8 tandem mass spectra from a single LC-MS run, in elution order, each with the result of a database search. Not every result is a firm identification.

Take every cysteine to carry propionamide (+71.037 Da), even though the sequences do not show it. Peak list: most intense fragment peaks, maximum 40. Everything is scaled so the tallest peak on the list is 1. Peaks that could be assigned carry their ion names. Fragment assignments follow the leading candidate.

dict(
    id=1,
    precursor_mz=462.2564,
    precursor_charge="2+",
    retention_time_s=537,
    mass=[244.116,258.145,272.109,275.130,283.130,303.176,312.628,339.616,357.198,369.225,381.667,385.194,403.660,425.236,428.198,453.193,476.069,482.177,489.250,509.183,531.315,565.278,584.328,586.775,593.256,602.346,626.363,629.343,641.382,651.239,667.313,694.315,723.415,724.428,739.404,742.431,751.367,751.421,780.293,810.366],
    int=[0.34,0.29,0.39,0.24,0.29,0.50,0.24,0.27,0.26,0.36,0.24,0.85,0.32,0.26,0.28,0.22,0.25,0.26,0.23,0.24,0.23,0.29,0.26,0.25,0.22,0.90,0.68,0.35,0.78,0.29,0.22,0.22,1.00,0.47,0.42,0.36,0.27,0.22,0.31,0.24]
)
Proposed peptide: no confident match

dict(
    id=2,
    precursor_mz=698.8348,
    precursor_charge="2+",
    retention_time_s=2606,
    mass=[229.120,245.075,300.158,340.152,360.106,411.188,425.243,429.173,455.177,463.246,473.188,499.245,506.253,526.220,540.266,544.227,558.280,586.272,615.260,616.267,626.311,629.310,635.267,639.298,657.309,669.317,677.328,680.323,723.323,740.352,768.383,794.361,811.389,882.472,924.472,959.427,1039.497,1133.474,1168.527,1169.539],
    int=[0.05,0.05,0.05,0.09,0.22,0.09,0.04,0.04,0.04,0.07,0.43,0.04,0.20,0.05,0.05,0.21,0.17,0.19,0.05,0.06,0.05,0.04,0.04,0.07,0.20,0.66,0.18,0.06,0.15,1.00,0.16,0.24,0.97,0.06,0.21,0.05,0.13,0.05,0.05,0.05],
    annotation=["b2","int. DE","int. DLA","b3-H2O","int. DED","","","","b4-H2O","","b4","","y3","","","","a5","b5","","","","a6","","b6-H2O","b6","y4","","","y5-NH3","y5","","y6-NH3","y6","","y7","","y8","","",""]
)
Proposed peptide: LDEDLAAYCR[Deamidated]R
How sure: moderate, 70%
Other contenders: LDEDLAAYCRR[Deamidated] (very low, 15%)
The fragments leave the site open.
Protein match: 2',3'-cyclic-nucleotide 3'-phosphodiesterase (CNP, P09543) | Taxon: Homo sapiens

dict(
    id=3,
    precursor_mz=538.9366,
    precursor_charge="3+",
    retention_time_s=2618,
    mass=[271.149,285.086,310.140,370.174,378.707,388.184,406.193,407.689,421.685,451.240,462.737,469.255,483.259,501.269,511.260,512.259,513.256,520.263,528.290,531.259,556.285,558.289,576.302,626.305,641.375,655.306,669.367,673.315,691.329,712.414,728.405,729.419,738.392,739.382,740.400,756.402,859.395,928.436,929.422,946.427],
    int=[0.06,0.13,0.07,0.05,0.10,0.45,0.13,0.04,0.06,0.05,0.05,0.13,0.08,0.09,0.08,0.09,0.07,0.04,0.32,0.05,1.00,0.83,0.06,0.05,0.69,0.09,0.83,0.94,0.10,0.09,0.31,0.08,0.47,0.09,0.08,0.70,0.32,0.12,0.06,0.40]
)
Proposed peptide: no confident match

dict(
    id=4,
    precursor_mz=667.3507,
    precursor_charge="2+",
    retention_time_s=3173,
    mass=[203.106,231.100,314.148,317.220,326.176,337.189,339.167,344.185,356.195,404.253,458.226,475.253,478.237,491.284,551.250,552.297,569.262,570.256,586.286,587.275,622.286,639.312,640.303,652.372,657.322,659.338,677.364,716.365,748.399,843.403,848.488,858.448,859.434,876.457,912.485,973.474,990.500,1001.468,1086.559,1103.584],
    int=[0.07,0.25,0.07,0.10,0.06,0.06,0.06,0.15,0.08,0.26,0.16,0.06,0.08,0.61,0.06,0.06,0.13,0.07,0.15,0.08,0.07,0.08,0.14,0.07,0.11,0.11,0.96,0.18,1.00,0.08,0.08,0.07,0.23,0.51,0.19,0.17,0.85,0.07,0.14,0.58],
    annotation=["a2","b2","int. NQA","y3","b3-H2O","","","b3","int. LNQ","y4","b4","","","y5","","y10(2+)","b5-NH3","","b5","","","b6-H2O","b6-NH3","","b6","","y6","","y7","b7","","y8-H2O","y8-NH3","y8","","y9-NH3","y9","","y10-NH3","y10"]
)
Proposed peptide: TELNQAWSSLGK
How sure: very high, 99%
Other contenders: none close
Modified residues: none | Protein match: Spectrin alpha chain, non-erythrocytic 1 (SPTAN1, Q13813) | Taxon: Homo sapiens | Stretches of unproven order: T1-E2, L10-K12

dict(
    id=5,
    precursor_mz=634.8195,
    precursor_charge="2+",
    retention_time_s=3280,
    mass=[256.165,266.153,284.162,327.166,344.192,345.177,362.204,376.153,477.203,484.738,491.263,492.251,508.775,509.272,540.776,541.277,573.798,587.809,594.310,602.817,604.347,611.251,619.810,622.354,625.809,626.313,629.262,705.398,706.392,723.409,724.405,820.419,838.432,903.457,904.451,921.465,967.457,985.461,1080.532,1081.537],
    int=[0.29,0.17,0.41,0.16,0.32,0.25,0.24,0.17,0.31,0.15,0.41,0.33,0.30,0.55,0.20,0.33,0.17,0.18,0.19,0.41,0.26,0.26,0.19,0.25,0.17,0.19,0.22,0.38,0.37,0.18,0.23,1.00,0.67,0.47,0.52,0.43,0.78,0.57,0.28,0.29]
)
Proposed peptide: unassigned

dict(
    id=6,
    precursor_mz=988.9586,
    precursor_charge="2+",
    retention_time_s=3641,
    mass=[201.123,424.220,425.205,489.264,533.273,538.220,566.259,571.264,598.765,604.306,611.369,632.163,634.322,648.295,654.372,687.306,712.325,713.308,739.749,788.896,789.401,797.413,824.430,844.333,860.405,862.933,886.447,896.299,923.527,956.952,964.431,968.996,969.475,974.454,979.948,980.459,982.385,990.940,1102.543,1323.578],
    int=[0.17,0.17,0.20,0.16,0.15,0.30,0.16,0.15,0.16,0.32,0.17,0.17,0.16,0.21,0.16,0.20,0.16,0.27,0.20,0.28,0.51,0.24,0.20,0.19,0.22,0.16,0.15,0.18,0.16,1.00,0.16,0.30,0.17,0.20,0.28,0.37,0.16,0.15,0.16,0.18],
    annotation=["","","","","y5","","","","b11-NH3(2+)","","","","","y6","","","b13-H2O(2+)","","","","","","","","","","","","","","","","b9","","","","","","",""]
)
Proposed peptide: TDRTPATPEEDLDDATAR with an M+3 precursor
How sure: low, 60%
Other contenders: none close

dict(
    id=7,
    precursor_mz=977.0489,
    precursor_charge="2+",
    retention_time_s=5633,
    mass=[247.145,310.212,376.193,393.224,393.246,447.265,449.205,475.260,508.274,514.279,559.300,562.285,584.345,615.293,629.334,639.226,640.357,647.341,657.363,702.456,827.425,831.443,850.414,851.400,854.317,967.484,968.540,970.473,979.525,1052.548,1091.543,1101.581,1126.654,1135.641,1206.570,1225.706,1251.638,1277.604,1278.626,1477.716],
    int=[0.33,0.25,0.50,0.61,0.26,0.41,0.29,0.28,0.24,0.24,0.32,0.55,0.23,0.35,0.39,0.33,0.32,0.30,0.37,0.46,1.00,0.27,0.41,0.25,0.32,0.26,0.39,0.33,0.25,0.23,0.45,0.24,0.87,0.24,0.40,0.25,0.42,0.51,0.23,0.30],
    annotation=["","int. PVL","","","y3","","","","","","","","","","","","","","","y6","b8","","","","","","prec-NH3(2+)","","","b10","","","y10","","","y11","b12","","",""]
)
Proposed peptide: PPSVFAEVPQAQPVLVFK
How sure: low, 55%
Other contenders: none close

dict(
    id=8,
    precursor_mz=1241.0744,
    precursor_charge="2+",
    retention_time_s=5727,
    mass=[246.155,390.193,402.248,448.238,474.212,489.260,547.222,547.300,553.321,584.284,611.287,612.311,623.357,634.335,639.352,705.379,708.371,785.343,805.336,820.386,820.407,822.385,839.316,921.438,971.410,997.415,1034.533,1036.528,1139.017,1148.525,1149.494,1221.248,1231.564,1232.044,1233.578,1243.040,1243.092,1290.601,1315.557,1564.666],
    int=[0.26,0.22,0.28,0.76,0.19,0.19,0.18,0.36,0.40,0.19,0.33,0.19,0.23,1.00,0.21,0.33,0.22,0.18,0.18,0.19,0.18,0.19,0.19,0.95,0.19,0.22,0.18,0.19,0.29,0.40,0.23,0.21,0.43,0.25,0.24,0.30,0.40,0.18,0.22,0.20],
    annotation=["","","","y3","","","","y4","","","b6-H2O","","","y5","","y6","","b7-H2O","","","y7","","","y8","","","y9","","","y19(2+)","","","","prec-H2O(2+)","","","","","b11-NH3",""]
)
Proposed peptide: GQWGTVCDN[Deamidated]LWDLTDASVVCR
How sure: low, 50%
Other contenders: GQWGTVCDNLWDLTDASVVCR with an M+1 precursor (very low, 35%)
Deamidation and a 13C precursor both add about 1 Da.
Protein match: Galectin-3-binding protein (LGALS3BP, Q08380) | Taxon: Homo sapiens

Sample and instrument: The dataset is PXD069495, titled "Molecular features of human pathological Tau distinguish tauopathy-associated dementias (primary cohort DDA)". Organism: Homo sapiens. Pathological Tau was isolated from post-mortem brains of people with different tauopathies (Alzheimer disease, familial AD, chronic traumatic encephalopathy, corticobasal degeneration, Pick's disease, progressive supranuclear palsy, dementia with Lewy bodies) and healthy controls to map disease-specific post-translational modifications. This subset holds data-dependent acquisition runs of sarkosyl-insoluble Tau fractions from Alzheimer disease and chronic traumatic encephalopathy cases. Recorded for this sample: material: cerebral cortex; clinical group: Alzheimer disease; extract: sarkosyl-insoluble fraction. Enzyme: trypsin. Measurements were performed with timsTOF Pro as the instrument.